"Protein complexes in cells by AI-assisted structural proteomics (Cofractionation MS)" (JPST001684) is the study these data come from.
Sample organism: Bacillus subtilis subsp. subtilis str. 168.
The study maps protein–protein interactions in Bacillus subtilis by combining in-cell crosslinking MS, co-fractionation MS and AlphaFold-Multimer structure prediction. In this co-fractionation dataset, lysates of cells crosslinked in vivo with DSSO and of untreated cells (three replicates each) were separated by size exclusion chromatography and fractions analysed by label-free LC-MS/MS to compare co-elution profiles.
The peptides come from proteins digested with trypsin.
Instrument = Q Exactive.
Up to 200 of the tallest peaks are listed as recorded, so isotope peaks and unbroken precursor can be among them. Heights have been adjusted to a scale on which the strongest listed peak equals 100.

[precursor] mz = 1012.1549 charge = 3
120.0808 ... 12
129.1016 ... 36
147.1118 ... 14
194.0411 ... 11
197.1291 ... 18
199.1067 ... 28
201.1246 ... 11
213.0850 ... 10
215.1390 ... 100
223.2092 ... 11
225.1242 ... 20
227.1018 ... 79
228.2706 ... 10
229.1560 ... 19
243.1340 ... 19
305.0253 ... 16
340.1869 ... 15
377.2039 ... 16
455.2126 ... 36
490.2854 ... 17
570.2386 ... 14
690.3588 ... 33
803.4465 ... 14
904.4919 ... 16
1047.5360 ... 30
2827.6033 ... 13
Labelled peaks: no ion series assigned
Hits: unassigned
Neutral mass: 3033.443 Da